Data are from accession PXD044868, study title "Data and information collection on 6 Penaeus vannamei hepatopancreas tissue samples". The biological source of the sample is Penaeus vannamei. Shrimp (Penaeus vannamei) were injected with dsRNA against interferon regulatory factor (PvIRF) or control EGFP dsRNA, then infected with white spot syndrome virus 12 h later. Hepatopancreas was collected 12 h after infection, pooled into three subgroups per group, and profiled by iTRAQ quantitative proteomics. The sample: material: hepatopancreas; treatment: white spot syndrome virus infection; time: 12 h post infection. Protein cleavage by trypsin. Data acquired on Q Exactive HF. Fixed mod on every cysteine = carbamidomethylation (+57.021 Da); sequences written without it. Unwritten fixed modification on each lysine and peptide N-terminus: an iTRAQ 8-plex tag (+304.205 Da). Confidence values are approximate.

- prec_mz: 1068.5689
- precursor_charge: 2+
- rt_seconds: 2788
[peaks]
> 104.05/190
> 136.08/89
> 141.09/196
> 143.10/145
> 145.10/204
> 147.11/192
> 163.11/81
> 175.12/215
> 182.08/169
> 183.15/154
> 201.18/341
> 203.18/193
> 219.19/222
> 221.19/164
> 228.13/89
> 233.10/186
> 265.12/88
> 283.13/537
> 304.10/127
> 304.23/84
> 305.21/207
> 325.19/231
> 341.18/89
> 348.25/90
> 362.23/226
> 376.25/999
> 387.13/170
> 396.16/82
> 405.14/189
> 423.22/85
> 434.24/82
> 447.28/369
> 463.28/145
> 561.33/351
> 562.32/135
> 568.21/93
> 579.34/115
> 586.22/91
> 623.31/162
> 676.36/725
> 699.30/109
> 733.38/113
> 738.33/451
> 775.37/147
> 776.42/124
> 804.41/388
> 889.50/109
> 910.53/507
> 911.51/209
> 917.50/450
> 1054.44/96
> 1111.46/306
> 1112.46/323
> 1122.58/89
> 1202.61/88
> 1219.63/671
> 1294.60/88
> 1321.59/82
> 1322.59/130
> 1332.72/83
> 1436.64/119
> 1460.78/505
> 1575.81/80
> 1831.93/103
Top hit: AANN(deam)GALPPDLSYITSAR
Reliability: near certain
Lower-ranked matches: nothing close
Mods: deamidation on N4; Formula: C86[13C]7H150N25[15N]O31; Precursor mass error: +3.1 ppm; Bond coverage: 10 of 17; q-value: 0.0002; From protein: Cytochrome c1, heme protein, mitochondrial (C7M84_004636, A0A3R7QSN8); Species: Penaeus vannamei; Residues the ladder does not order: P9-I14, T15-A17
Interpreted peaks:
ion	m/z
imm. Y	136.08
y1	175.12
a1	348.25
b1	376.25
internal LPPD	423.22
y4	434.24
b2	447.28
b3	561.33
b4	676.36
b5	733.38
a6	776.42
b6	804.41
a7	889.50
b7	917.50
y10	1122.58
y11-NH3	1202.61
y11	1219.63
y12	1332.72
y14	1460.78
y15	1575.81